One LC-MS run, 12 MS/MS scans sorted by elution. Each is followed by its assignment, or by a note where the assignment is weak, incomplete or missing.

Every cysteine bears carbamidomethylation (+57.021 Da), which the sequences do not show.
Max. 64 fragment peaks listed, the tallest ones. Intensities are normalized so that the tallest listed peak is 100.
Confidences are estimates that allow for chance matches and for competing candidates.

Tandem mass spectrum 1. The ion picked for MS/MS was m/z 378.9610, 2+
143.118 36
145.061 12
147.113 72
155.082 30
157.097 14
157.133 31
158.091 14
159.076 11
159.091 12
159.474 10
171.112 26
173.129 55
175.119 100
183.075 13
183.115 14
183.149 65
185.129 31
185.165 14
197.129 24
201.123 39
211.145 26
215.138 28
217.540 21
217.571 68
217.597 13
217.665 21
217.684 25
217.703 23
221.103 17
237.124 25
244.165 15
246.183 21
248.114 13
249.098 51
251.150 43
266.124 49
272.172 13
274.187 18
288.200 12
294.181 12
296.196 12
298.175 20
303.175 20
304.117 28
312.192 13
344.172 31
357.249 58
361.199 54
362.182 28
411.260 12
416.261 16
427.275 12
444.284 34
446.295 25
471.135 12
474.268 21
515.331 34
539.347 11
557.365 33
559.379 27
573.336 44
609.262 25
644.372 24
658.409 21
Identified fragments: no ion series assigned
Peptide call: not identified

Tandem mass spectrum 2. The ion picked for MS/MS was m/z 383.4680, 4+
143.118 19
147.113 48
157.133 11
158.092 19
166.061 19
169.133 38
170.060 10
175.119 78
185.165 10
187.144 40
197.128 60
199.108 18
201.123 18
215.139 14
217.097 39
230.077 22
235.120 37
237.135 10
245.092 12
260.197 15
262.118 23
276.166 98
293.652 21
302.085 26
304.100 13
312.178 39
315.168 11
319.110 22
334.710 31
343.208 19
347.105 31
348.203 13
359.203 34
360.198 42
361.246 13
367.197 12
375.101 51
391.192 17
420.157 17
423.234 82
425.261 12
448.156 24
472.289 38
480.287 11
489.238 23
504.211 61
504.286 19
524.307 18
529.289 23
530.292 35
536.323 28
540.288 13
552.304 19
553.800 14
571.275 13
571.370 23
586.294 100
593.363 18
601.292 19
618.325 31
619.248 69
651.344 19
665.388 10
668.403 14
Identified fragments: y(1) +R at 175.119, y(2) +H at 312.178, y(3) +L at 425.261, y(4) +D at 540.288, b(9)(2+) at 553.800, y(1)-NH3 at 158.092
Peptide call: RRPELIPEDLHR
Estimated probability: 0.90
PTMs: none
Order not fixed by the main ion series: R1-E8

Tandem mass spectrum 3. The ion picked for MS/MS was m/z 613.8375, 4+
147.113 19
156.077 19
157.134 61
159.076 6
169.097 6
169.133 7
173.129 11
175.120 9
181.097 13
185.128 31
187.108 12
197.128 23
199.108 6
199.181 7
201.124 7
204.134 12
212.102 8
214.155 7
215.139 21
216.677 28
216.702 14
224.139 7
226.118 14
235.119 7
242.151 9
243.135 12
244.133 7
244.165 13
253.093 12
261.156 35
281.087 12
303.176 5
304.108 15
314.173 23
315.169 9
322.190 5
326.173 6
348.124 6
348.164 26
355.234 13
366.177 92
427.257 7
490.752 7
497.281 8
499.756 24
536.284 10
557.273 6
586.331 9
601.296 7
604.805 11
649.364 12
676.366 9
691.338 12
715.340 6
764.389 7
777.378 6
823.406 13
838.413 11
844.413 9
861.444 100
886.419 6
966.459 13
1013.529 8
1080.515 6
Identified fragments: y(1) +K at 147.113, y(2) +N at 261.156, y(4) +HV at 497.281, y(7) +PND at 823.406, y(19)(2+) at 1013.529, b(2) +AI at 185.128, b(3) +E at 314.173, b(4) +I at 427.257, y(2)-NH3 at 244.133, a(2) at 157.134
Peptide call: AIEILGGELGSKKPVHPNDHVNK
Estimated probability: 0.90
PTMs: none
Protein: Fumarate hydratase, mitochondrial (FH, Q148D3)
Order not fixed by the main ion series: A1-I2, L5-H16, P17-D19, H20-V21

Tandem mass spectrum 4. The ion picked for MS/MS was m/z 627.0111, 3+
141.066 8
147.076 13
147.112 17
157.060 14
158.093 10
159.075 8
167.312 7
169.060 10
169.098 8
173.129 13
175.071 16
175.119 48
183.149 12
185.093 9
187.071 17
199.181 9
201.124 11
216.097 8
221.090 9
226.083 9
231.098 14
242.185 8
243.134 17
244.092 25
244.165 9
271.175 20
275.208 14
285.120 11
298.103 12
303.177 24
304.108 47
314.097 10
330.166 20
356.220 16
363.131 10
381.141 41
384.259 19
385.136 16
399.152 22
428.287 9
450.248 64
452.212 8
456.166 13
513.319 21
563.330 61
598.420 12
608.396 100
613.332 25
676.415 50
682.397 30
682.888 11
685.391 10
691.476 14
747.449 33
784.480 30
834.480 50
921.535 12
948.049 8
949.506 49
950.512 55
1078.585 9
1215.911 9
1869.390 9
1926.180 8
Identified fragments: y(1) +K at 147.112, y(2) +K at 275.208, y(5) +PII at 598.420, y(7) +GE at 784.480, y(8) +H at 921.535, y(12)(2+) at 682.397, b(2) +EG at 187.071, b(2)-H2O at 169.060, b(3)-H2O at 298.103, b(4)-H2O at 399.152, a(2) at 159.075
Peptide call: EGETVTEVIHGEPIIKK
Estimated probability: 0.90
PTMs: none
Order not fixed by the main ion series: E1-G2, E3-V5, T6-I9, G11-E12, P13-I15
Probably co-isolated: SSQDSALLFQR/2 at m/z 626.32, with b(2) at 175.071, y(1) at 175.119, y(2) at 303.177, y(4) at 563.330, y(5) at 676.415, y(6) at 747.449, y(7) at 834.480, y(8) at 949.506

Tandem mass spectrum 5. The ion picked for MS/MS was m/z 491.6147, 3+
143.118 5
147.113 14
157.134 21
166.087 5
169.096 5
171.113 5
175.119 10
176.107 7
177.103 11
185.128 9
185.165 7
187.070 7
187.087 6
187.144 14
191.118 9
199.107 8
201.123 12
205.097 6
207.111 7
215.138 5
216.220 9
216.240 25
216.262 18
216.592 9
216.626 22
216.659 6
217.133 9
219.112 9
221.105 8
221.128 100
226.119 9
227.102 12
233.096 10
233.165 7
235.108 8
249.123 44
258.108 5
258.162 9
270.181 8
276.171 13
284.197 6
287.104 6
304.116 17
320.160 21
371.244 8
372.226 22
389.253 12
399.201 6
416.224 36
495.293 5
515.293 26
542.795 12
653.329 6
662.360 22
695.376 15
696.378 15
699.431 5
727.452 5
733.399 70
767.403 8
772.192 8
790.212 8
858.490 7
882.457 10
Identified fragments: y(1) +K at 147.113, y(3) +PQ at 372.226, y(6) +NIK at 727.452, y(7) +M at 858.490, y(9)(2+) +PE at 542.795, b(2) +FK at 276.171, b(3) +L at 389.253, b(2)-H2O at 258.162, b(3)-H2O at 371.244
Peptide call: FKLPEMNIKPQK
Estimated probability: 0.90
PTMs: none
Protein: AHNAK nucleoprotein (AHNAK, A0A3Q1NE82)
Order not fixed by the main ion series: F1-K2, P4-E5, N7-K9, P10-Q11

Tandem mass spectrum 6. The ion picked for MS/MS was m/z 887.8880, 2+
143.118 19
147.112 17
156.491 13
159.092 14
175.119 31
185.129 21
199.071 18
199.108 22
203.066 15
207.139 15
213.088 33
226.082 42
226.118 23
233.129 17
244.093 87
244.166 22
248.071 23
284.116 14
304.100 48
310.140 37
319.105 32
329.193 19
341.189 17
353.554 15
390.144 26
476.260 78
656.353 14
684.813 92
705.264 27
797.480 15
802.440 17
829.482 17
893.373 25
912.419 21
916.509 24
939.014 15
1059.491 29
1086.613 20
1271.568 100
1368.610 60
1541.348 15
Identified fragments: y(1) +R at 175.119, y(3) +GP at 329.193, y(4) +F at 476.260, y(8) at 912.419, y(9) +F at 1059.491, y(11) +PD at 1271.568, y(12) +P at 1368.610, y(12)(2+) at 684.813, b(2) +EN at 244.093, b(2)-H2O at 226.082, PD internal at 213.088, PPD internal at 310.140
Peptide call: ENYPPDFSYADFGPR
Estimated probability: 0.99
PTMs: none
Protein: Tissue alpha-L-fucosidase (FUCA1, Q2KIM0)
Order not fixed by the main ion series: E1-N2, P5-D6, S8-D11, G13-P14

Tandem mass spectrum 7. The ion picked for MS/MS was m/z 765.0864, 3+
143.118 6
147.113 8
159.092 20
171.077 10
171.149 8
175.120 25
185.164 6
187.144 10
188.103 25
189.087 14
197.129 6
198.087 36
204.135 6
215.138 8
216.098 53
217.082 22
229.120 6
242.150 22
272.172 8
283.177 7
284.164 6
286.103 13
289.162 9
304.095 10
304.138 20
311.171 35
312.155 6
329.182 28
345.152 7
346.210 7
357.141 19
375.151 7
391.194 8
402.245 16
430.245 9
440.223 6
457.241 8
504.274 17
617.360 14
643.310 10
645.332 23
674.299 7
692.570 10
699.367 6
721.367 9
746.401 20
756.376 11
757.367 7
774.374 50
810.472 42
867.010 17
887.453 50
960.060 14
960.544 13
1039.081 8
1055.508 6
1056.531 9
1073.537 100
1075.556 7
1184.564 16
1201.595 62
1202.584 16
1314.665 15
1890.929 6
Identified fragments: y(1) +R at 175.120, y(2) +P at 272.172, y(14)(2+) at 810.472, y(15)(2+) +L at 867.010, y(16)(2+) +W at 960.060, y(18)(2+) +SA at 1039.081, b(2) +SE at 217.082, b(4) +SA at 375.151, b(3)-H2O at 286.103, b(4)-H2O at 357.141, a(2) at 189.087, immonium W at 159.092
Peptide call: SESAWLPVYIRPGIPNQIPR
Estimated probability: 0.90
PTMs: none
Protein: FRAS1-related extracellular matrix protein 1 (FREM1, E1BN52)
Order not fixed by the main ion series: S1-E2, S3-A4, P7-I18

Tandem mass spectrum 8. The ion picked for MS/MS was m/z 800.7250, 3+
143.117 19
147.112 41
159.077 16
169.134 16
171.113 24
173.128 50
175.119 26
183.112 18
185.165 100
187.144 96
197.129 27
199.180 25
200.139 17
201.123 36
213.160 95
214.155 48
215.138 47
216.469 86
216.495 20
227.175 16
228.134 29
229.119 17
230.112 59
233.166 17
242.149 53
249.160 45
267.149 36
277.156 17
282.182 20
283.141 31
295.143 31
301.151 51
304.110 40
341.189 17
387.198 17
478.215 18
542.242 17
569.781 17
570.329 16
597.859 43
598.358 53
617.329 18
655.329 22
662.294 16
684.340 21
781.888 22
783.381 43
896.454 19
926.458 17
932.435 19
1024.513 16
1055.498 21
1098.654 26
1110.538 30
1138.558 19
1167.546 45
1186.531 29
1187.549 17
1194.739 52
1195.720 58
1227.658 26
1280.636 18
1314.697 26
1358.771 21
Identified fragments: no ion series assigned
Peptide call: not identified

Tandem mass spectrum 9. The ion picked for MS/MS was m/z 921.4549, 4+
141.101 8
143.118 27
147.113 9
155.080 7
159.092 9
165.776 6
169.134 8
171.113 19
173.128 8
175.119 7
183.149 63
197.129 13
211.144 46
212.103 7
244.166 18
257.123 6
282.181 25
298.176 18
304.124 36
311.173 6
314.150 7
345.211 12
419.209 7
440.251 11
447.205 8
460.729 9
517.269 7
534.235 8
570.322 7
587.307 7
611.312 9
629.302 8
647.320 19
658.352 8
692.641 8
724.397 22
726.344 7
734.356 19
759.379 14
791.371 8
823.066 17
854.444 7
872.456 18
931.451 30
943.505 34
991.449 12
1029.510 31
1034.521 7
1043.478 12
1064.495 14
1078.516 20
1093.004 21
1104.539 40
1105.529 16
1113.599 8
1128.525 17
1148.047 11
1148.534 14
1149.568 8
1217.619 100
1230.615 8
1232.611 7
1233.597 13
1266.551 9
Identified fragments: y(1) +K at 147.113, y(2) +P at 244.166, y(3) +T at 345.211, y(7) at 759.379, y(20)(2+) at 1064.495, y(21)(2+) +G at 1093.004, y(22)(2+) +A at 1128.525, y(24)(2+) +PL at 1233.597, b(9) at 991.449, b(10) +L at 1104.539, b(11) +L at 1217.619, GPG internal at 212.103, PLA internal at 282.181, VTP internal at 298.176, PRDEL internal at 611.312, PRDELL internal at 724.397, immonium W at 159.092
Peptide call: [Acetyl]-AAPPDPRDELLPLAGPGSQWLGDRGEGEDEAVTPK
Estimated probability: 0.90
PTMs: acetylation on the N-terminus
Protein: Reticulon (RTN1, E1BP30)
Order not fixed by the main ion series: A1-E9, P12-L13, P16-E28, D29-V32

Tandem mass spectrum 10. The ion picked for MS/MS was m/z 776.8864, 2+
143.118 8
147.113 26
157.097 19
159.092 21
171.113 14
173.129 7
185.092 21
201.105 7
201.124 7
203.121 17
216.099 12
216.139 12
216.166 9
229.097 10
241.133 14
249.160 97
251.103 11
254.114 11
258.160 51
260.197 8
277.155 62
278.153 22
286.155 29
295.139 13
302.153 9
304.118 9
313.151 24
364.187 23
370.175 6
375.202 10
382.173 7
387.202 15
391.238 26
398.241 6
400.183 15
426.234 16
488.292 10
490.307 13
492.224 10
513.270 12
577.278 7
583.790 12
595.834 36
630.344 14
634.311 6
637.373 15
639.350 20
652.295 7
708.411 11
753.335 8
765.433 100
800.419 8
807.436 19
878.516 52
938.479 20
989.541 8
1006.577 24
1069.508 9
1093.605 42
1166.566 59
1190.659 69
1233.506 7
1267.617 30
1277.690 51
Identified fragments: y(7) at 807.436, y(8) +M at 938.479, y(9) +M at 1069.508, y(10) +P at 1166.566, y(10)(2+) at 583.790, y(11) +T at 1267.617, y(11)(2+) at 634.311, b(2) +WV at 286.155, b(3) +T at 387.202, a(2) at 258.160, immonium W at 159.092
Peptide call: WVTPMMGELYGLR
Estimated probability: 0.90
PTMs: none
Order not fixed by the main ion series: W1-V2, G7-R13

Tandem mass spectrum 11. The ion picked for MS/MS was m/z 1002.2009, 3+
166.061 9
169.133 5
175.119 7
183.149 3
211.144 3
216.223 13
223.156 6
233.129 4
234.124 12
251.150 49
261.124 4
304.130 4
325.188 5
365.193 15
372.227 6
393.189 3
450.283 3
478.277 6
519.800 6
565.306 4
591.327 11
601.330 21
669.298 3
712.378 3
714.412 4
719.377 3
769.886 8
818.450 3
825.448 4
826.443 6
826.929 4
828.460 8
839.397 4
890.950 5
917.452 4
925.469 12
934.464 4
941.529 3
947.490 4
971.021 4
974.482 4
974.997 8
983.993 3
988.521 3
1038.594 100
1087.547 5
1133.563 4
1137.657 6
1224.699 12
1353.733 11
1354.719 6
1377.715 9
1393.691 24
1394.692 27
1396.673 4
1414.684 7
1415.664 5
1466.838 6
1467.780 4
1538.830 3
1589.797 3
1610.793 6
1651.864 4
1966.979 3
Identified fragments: y(1) +R at 175.119, y(5) at 601.330, y(6) +L at 714.412, y(7) +N at 828.460, y(8) +L at 941.529, y(9) +P at 1038.594, y(9)(2+) at 519.800, y(10) +V at 1137.657, y(11) +S at 1224.699, y(12) +E at 1353.733, y(13) +L at 1466.838, y(24)(2+) at 1377.715, b(2) +LH at 251.150, b(3) +N at 365.193, b(4) +L at 478.277, b(5) +S at 565.306, b(6) +F at 712.378, b(7) +L at 825.448, b(8) +Y at 988.521, b(13)(2+) at 769.886, b(14) +L at 1651.864, b(14)(2+) at 826.443, b(15)(2+) +E at 890.950, b(16)(2+) +S at 934.464, b(17) +V at 1966.979, b(17)(2+) at 983.993, b(16)-H2O(2+) at 925.469, b(17)-H2O(2+) at 974.997, a(2) at 223.156, a(4) at 450.283, PL-CO internal at 183.149, PL internal at 211.144, PLN internal at 325.188
Peptide call: LHNLSFLYLDHNALESVPLNLPESLR
Estimated probability: 0.99
PTMs: none
Protein: Mimecan (OGN, P19879)
Order not fixed by the main ion series: L1-H2, L9-A13, P22-L25

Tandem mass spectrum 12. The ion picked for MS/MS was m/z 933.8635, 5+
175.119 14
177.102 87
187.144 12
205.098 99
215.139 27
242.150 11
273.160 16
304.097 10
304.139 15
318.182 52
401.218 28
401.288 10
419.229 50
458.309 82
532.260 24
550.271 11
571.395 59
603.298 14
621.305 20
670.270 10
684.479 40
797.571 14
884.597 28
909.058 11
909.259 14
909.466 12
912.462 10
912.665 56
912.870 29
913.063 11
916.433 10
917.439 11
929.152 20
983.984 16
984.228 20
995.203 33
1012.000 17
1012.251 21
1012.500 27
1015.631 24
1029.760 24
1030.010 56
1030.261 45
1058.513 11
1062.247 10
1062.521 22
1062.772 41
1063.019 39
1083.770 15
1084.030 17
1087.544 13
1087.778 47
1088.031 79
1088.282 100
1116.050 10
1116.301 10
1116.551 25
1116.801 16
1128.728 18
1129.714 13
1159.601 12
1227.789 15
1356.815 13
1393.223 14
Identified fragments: no ion series assigned
Peptide call: no confident match

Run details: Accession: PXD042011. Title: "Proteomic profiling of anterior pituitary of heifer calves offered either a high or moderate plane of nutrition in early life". Organism of origin: Bos taurus. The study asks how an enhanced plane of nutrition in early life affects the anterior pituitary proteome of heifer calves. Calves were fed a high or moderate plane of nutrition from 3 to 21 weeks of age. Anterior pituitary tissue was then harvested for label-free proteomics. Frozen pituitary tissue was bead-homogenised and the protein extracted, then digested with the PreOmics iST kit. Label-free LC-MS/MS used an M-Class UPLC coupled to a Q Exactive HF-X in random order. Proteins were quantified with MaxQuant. Sample details: material: anterior pituitary; time: 21 weeks of age. Peptides were generated by digestion with trypsin. Fragmentation was done with HCD.